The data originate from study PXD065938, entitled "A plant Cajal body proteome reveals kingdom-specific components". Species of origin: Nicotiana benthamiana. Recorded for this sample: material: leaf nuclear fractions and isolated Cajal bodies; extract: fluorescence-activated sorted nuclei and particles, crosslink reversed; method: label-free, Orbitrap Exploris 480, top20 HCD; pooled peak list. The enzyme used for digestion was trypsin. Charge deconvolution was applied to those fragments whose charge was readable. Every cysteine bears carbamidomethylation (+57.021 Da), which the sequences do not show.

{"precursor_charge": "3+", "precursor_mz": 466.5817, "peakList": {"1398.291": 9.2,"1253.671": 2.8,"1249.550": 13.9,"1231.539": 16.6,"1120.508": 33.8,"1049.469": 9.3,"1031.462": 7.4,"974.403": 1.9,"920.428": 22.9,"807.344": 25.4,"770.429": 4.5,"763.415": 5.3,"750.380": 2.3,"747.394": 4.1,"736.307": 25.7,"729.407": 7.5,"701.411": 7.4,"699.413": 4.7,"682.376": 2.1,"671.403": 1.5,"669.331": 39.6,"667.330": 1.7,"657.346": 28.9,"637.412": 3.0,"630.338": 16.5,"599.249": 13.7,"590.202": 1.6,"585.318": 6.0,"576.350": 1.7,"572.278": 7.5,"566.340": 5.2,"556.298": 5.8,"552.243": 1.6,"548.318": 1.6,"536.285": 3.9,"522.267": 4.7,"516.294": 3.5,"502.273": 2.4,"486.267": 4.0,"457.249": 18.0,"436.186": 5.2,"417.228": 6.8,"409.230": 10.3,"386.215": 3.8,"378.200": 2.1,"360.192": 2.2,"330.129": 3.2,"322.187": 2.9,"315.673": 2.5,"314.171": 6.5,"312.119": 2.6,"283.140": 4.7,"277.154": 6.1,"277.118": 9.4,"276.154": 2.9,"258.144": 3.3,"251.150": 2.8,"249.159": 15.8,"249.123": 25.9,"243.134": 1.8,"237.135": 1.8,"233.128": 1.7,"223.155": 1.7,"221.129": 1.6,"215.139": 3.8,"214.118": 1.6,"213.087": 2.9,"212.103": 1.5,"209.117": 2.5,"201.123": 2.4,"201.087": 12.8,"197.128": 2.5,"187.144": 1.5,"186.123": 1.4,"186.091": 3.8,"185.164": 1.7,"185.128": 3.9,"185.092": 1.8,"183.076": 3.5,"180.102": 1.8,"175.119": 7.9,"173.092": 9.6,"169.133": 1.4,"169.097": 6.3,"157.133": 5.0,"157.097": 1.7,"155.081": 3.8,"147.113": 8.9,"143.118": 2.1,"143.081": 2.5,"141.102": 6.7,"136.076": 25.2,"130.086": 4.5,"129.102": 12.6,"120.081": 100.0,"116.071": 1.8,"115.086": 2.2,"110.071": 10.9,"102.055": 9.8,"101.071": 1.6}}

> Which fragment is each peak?
669.331 [y6], 457.249 [y4], 630.338 [b5], 175.119 [y1], 729.407 [b6], 572.278 [y5], 701.411 [a6], 417.228 [b3], 566.340 [b5-CH4SO], 386.215 [y3], 516.294 [b4], 315.673 [b5^2], 209.117 [b3^2]

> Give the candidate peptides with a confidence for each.
RLM[+15.9949]VNVPDAPNR [99%]

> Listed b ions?
b3, b4, b5 and b6.

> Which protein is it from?
Uncharacterized protein LOC104230725 isoform X1 (LOC104230725, A0A1U7WTH5, Nicotiana sylvestris), residues 1100 to 1111; it is shared, with other genes numbering 5.